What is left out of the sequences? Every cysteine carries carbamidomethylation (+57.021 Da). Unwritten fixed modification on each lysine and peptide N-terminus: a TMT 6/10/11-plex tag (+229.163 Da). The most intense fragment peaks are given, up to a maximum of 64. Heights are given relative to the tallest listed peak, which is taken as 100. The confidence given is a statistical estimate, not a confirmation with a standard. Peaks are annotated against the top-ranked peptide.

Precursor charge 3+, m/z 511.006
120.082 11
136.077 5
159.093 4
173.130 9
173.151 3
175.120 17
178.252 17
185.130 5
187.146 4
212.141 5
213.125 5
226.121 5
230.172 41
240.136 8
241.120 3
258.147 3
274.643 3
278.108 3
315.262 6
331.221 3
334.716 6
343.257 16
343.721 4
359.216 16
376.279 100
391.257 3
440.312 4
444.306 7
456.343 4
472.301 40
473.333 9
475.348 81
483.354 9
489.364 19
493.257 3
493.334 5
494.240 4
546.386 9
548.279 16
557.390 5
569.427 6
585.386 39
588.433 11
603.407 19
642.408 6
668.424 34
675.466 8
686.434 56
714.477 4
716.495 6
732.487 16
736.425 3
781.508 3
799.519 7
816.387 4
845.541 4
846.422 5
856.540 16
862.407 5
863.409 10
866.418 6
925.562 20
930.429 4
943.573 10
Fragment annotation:
230.17  intact tag
240.14  LGS-H2O internal
258.15  LGS internal
331.22  a1
359.22  b1
376.28  y1
444.31  a2
472.30  b2
475.35  y2
557.39  a3
585.39  b3
588.43  y3
668.42  b4-H2O
675.47  y4
686.43  b4
714.48  y5-H2O
732.49  y5
781.51  b5-H2O
799.52  b5
856.54  b6
925.56  b7-H2O
943.57  b7
Likeliest peptide: ELITLGSLVK (very high)
Mods: only the fixed ones
Chemical formula: C65[13C]8H129N13[15N]2O19
Backbone bonds with an ion: 9 of 9
Taxon: Desulfitobacterium hafniense
Observed mass: 1529.996 Da
Order taken from the database: none

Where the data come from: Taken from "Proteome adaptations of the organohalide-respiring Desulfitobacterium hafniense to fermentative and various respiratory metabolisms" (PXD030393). The biological material was derived from Desulfitobacterium hafniense DCB-2. Digested with trypsin. Run on Orbitrap Fusion Lumos, fragmented with HCD.